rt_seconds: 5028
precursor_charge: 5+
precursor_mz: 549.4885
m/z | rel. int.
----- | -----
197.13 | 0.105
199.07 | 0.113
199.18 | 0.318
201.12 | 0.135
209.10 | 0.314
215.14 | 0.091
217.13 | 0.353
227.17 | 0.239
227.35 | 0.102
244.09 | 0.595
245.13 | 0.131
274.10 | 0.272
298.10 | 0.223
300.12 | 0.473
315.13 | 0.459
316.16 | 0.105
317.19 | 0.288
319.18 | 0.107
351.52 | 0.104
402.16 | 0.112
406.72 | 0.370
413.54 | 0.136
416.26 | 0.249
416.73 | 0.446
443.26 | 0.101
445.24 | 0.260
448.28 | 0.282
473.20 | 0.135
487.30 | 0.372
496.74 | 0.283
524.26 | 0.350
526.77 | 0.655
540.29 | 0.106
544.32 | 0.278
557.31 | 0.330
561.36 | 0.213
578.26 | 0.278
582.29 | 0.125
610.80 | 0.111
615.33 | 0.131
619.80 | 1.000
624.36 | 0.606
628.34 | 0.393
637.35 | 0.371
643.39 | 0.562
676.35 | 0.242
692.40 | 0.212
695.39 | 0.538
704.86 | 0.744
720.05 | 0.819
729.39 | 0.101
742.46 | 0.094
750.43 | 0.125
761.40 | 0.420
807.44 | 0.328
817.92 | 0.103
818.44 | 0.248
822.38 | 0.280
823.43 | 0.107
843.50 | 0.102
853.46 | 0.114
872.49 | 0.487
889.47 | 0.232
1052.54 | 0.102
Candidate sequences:
1. SADQALPFAHALLGLGEYGHAHAVAAR (secure, 99%)
PTMs: none | Formula: C123H187N37O35 | Explained intensity: 62% | Protein's organism: Myxococcus xanthus | Precursor neutral mass: 2742.406 Da
Assignments: y3 317.19; y4 416.26; y5 487.30; y6 624.36; y7 695.39; y8++ 416.73; y9 889.47; y9++ 445.24; y10 1052.54; y10++ 526.77; y10+++ 351.52; y12++ 619.80; y12+++ 413.54; y13++ 676.35; y14++ 704.86; y15++ 761.40; y17++ 853.46; y21+++ 720.05; b3 274.10; b4 402.16; b5 473.20; y11-H2O++ 582.29; y12-H2O++ 610.80; int. LL-CO 199.18; int. AH 209.10; int. PF-CO 217.13; int. LL 227.17; int. DQ 244.09; int. PF 245.13; int. ADQ 315.13; int. PFA 316.16; int. PFAHA 524.26; int. PFAHAL 637.35

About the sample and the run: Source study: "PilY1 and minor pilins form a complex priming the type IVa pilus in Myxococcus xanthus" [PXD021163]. The sample was prepared from Myxococcus xanthus DK 1622. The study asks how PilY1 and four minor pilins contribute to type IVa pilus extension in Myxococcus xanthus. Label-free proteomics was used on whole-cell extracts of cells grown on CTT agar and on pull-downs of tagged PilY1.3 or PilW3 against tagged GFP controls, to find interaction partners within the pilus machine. The protein sample was treated with trypsin for digestion. The spectra were recorded on Q Exactive.